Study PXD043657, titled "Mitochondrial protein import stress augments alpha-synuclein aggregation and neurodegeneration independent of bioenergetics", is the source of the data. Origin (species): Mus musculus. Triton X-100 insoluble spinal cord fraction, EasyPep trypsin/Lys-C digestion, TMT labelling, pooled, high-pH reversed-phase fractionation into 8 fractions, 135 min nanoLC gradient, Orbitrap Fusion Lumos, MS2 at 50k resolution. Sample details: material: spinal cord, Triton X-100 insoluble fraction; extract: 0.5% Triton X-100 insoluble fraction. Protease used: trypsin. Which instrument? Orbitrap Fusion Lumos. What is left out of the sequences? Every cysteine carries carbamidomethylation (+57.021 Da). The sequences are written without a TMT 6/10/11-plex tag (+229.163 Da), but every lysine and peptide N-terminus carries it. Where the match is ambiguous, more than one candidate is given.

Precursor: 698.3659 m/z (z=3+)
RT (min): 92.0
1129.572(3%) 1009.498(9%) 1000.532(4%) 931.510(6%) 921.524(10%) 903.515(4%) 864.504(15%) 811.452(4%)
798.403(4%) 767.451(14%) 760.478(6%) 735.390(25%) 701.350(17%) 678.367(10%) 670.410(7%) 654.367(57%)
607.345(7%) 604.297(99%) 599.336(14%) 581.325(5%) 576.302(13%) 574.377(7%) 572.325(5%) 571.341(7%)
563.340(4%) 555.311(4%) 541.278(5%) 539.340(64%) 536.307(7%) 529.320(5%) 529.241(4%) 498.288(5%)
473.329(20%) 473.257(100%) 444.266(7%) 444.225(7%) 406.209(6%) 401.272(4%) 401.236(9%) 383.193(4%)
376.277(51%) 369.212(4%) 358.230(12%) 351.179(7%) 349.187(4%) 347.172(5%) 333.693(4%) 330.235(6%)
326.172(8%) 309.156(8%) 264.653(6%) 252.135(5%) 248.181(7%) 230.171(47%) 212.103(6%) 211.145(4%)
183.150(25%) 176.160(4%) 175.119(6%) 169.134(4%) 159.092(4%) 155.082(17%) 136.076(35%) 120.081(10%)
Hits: {"QDMPPPGGYGPIDYK": "99%"}
Modified residues: only the fixed ones
Theoretical neutral mass: 2092.0705 Da
Bond coverage: 12 of 14
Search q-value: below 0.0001
From protein: NADH dehydrogenase [ubiquinone] 1 alpha subcomplex subunit 13 (Ndufa13, Q9ERS2)
Protein positions: 8-22
Organism: Mus musculus
Precursor neutral mass: 2092.076 Da
Order not fixed by the main ion series: P6-G8
Peak identities: Imm-Y (136.076); PG internal (155.082); PI-CO internal (183.150); PI internal (211.145); PGG internal (212.103); cleaved tag (230.171); PPG internal (252.135); PPGG internal (309.156); PID internal (326.172); a_1 (330.235); PPPG internal (349.187); b_1 (358.230); y_1 (376.277); GPID internal (383.193); PPPGG internal (406.209); b_2 (473.257); PPGGYG internal (529.241); y_2 (539.340); a_3 (576.302); b_3 (604.297); y_3 (654.367); b_4 (701.350); y_4 (767.451); b_5 (798.403); y_5 (864.504); y_6-H2O (903.515); y_6 (921.524); b_8 (1009.498)